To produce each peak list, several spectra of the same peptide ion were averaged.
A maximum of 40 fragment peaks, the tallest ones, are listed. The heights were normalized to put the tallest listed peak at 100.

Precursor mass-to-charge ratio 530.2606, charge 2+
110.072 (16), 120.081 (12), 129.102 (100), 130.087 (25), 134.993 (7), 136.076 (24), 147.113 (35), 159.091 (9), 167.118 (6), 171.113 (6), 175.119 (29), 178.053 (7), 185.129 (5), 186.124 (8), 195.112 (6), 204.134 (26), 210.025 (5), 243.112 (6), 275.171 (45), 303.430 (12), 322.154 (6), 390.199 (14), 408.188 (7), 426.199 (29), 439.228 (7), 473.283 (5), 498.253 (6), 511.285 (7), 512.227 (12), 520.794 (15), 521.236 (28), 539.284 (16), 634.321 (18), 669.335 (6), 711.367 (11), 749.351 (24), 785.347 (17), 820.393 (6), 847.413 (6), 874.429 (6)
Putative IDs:
1. Q[Gln->pyro-Glu]AKDIMDAGK (confident, 99%)
Modifications: cyclisation to pyroglutamate on Q1 | Backbone bonds with an ion: 8 of 9 | Protein match: Adenylate kinase (adk, P69441) | Position in protein: 48-57 | Order not fixed by the main ion series: Q1-A2
Annotated peaks: y1-H2O (129.102), y1-NH3 (130.087), y1 (147.113), y2-H2O (186.124), y2 (204.134), y3 (275.171), y4 (390.199), b4-H2O (408.188), b4 (426.199), y8^2 (439.228), a5 (511.285), y5 (521.236), b5 (539.284), y6 (634.321), y7 (749.351), b7 (785.347)

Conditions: The sample derives from Escherichia coli. Method used for fragmentation: HCD.